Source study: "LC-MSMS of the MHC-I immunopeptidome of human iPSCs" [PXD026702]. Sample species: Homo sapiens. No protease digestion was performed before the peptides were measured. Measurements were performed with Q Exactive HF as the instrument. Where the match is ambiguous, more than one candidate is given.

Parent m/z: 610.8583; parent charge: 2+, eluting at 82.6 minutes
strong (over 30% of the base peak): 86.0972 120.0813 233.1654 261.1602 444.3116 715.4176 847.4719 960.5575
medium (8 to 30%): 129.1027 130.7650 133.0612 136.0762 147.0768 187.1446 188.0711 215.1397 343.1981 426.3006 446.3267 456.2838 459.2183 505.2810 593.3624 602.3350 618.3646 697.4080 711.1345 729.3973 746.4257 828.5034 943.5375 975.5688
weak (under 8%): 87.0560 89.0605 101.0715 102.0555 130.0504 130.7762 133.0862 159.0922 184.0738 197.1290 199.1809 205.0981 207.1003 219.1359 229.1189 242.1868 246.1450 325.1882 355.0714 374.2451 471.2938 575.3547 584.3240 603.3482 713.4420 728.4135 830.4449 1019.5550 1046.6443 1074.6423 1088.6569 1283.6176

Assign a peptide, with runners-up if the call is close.
FLITQLKMLN, probability 99%

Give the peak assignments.
86.0972 [Imm-L/I] | 87.0560 [Imm-N] | 101.0715 [Imm-Q] | 120.0813 [Imm-F] | 133.0612 [y1] | 187.1446 [internal IT-CO] | 197.1290 [internal IT-H2O] | 215.1397 [internal IT] | 229.1189 [y2-NH3] | 233.1654 [a2] | 242.1868 [internal LK] | 246.1450 [y2] | 261.1602 [b2] | 325.1882 [internal ITQ-H2O] | 343.1981 [internal ITQ] | 374.2451 [b3] | 456.2838 [internal LITQ] | 471.2938 [internal TQLK] | 505.2810 [y4] | 575.3547 [a5] | 603.3482 [b5] | 618.3646 [y5] | 729.3973 [y6-NH3] | 746.4257 [y6] | 830.4449 [y7-NH3] | 847.4719 [y7] | 943.5375 [y8-NH3] | 960.5575 [y8] | 975.5688 [b8] | 1088.6569 [b9]

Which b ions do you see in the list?
b2, b3, b5, b8 and b9.

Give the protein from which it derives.
ATP synthase F(0) complex subunit 8 (MT-ATP8, P03928), residues 21 to 30.

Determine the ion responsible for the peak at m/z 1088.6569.
The peak at m/z 1088.6569 is b9: the first 9 residues (FLITQLKML), charge 1+.